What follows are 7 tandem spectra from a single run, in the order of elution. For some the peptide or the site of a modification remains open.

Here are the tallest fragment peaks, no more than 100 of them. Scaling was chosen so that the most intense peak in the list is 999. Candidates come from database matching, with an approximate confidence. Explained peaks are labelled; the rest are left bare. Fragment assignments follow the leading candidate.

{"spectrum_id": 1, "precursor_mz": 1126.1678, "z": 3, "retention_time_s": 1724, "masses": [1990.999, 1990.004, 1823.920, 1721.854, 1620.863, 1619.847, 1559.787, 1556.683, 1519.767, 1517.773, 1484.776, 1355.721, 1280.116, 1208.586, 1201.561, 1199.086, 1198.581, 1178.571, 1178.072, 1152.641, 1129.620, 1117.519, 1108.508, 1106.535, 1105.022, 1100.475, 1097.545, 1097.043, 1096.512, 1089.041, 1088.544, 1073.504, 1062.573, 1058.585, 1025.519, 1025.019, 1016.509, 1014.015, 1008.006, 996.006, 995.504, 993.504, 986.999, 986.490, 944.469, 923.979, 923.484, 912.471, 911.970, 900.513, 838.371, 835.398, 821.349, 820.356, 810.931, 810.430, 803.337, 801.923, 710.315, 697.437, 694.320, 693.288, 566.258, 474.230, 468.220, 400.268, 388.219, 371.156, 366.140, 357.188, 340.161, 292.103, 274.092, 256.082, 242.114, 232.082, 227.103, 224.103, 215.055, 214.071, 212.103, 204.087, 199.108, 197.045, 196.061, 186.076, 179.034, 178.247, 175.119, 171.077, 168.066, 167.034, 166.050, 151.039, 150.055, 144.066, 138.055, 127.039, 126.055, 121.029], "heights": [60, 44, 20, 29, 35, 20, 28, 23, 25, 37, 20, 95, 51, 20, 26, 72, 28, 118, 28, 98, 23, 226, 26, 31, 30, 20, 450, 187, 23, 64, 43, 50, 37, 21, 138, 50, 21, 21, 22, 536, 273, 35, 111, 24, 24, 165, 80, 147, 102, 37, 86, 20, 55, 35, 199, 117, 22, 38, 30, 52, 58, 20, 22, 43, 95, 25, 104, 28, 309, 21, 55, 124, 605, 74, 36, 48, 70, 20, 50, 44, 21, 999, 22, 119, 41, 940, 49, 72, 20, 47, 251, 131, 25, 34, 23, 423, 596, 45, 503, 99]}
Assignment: no peptide assigned

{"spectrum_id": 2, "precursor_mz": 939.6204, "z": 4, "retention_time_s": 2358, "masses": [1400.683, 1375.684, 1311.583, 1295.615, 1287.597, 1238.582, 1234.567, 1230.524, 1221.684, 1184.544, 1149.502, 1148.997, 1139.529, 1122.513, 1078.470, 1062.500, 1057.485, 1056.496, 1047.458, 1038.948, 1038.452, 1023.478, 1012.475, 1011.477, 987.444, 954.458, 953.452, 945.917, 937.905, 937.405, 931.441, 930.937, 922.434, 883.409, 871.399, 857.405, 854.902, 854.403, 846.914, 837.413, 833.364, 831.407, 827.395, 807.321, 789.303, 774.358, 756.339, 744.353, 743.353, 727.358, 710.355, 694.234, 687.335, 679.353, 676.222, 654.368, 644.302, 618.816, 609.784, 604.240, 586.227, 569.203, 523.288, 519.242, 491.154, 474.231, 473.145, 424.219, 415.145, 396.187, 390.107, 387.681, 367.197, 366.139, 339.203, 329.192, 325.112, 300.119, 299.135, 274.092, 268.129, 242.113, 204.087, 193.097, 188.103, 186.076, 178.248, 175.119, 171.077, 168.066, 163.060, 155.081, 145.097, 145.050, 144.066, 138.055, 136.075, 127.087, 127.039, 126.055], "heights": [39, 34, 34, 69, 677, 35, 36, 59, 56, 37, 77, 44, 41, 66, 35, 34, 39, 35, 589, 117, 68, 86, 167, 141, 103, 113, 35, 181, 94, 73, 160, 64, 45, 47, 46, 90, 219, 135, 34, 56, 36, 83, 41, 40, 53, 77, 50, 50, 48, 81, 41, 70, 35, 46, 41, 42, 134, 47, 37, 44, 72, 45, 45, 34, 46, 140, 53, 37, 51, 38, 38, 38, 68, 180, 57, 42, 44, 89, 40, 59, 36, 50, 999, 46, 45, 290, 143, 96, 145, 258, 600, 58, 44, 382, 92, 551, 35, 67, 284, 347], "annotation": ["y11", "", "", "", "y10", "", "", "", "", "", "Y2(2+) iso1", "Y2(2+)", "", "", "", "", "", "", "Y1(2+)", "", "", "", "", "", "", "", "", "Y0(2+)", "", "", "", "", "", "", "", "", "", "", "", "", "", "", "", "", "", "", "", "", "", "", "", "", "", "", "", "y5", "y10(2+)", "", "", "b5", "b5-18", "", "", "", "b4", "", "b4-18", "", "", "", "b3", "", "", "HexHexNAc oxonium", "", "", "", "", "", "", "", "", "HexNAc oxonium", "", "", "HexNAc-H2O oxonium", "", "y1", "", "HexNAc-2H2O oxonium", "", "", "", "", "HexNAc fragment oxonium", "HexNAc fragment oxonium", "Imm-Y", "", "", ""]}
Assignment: C[Carbamidomethyl]N[Glycan:HexNAc2Hex9]DTIPEDYETHQLR (highly likely)
Modified residues: carbamidomethylation on C1 and an N-glycan of composition HexNAc2Hex9 on N2; Theoretical neutral mass: 3754.4556 Da; Bond coverage: 5 of 14

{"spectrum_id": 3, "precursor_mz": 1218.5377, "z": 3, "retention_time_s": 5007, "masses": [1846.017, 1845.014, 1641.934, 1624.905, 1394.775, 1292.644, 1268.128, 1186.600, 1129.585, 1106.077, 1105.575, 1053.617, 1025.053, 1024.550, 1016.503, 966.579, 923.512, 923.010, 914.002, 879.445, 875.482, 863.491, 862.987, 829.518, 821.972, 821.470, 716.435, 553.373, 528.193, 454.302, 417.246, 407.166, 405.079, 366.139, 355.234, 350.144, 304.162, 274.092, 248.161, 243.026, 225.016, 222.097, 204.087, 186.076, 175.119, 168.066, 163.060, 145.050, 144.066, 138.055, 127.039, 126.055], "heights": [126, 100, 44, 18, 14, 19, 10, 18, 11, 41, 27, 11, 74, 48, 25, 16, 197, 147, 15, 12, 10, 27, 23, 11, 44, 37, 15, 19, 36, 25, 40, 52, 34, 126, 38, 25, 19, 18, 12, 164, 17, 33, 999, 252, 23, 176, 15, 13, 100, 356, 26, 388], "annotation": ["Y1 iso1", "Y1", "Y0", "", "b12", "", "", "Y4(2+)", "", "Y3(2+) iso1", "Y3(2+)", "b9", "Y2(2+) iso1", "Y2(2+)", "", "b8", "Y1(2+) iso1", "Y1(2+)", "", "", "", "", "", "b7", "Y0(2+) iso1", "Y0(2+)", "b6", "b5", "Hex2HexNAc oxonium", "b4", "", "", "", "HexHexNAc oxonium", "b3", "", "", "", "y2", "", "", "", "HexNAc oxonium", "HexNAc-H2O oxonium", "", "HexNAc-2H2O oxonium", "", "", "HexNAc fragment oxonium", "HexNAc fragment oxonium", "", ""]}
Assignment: LLQVVYLHSNNITK with an N-glycan of about 2011 Da, composition not settled, taking the precursor as the M+1 isotope peak (highly likely)

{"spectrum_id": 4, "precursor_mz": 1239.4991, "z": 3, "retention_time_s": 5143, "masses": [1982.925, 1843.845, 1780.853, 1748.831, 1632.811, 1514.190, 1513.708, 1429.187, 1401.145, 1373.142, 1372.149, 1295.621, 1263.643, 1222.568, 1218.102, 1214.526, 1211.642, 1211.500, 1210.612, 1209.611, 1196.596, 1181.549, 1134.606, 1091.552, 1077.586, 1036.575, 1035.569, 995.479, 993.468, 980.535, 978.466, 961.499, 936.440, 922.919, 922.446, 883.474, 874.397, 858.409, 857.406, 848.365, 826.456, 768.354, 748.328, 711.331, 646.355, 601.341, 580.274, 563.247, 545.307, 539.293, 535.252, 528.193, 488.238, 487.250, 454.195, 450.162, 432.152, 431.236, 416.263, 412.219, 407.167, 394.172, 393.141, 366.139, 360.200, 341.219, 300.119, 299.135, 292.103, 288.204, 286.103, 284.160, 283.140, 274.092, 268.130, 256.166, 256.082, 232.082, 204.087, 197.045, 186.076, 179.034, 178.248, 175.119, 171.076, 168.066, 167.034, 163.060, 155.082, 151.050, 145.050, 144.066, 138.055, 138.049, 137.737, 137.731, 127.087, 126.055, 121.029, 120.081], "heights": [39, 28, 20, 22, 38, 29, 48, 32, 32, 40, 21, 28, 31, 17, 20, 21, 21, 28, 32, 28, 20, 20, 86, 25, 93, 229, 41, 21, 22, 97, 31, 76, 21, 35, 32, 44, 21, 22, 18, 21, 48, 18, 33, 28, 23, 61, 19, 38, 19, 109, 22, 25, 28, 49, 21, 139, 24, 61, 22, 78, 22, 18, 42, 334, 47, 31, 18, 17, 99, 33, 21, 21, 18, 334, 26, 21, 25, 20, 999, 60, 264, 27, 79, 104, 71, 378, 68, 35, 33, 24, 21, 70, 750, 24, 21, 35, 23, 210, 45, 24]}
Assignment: unassigned

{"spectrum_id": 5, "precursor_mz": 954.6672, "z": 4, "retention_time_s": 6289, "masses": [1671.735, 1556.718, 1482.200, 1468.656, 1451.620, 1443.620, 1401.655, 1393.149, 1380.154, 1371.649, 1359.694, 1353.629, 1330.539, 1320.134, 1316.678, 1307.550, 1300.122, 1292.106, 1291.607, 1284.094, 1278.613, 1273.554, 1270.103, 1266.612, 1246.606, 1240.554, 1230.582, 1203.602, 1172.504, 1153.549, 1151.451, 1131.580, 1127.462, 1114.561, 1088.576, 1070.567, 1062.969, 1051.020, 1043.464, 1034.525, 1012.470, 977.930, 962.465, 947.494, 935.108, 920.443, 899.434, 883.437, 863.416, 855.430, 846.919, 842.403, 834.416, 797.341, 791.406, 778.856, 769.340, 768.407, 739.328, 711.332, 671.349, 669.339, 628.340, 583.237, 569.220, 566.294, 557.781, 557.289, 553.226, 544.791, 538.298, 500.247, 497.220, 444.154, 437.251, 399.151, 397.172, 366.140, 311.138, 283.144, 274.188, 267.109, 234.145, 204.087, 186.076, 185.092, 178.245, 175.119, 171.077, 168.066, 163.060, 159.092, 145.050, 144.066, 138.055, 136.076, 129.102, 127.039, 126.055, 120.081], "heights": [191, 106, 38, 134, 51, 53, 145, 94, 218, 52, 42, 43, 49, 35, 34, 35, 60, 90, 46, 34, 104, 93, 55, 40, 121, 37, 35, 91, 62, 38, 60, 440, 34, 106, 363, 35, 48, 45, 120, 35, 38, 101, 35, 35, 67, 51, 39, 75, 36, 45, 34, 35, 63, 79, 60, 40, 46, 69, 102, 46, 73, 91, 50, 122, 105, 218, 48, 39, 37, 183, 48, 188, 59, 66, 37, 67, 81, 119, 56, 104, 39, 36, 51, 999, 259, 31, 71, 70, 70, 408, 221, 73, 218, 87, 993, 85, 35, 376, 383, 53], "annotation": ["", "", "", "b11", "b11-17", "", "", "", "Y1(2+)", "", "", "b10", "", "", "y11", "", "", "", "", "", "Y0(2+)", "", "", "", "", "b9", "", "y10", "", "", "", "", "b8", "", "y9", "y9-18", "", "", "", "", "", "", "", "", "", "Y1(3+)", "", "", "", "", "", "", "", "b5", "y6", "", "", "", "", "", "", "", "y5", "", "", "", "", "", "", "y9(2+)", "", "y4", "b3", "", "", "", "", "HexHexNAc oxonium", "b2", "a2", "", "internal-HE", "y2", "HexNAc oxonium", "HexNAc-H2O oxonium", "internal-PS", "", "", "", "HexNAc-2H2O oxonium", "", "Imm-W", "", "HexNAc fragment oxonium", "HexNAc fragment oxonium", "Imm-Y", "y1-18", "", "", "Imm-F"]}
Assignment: YFWYHNDTLLDPSLYKHESK with an N-glycan of about 1257 Da, composition not settled, taking the precursor as the M+2 isotope peak (highly likely)

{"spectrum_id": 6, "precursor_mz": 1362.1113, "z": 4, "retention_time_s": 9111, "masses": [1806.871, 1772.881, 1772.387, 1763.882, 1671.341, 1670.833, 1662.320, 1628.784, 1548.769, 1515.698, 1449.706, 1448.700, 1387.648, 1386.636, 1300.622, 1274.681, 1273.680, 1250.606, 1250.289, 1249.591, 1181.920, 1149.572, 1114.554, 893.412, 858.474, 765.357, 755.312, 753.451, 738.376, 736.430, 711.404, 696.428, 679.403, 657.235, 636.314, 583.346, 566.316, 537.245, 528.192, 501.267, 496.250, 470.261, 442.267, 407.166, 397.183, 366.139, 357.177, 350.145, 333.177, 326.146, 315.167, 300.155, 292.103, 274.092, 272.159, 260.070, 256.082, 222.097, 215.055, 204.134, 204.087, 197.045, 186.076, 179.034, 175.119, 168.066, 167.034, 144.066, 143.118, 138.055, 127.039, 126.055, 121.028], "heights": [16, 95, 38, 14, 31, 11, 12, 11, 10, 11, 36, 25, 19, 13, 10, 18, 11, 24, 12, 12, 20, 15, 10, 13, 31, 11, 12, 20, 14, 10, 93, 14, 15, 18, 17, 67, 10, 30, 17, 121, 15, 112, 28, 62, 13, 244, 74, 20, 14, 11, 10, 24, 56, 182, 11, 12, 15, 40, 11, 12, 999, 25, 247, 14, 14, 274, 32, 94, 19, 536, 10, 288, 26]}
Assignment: no peptide assigned

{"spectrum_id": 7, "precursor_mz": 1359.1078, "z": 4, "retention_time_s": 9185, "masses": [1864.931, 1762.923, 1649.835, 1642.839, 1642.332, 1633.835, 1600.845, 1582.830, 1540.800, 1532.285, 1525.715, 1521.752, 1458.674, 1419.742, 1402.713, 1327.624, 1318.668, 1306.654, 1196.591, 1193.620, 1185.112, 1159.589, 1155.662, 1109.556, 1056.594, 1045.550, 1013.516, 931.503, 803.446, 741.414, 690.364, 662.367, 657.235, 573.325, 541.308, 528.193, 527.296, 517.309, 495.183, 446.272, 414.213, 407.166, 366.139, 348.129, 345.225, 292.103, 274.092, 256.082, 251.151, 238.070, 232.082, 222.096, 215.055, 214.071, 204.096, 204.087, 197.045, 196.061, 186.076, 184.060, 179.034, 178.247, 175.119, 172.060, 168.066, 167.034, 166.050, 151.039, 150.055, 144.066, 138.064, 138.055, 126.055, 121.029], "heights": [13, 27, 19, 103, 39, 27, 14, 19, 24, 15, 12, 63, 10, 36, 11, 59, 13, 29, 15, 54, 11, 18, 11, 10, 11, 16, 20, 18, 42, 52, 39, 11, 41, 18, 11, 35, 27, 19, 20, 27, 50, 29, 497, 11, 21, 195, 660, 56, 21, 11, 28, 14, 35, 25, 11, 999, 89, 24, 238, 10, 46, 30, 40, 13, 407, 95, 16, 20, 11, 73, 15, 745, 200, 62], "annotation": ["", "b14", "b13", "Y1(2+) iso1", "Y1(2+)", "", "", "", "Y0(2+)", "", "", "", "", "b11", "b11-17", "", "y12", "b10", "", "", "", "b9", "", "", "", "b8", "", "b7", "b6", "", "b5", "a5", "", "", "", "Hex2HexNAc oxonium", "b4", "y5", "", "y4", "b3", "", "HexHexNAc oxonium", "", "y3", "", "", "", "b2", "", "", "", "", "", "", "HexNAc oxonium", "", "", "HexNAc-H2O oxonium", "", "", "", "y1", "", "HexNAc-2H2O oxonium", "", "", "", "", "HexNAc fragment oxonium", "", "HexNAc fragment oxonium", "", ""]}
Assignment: IHYLYLQNNFITELPVESFQNATGLR, glycosylated (about 2353 Da of glycan, composition uncertain) (highly likely)

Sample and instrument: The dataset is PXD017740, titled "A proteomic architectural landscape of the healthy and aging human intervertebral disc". The biological source of the sample is Homo sapiens. Recorded for this sample: material: intervertebral disc; extract: 4M guanidine hydrochloride extract, tryptic peptides; fraction: high pH reversed-phase fraction 2. Digested with trypsin. These are HCD spectra acquired on Orbitrap Fusion Lumos.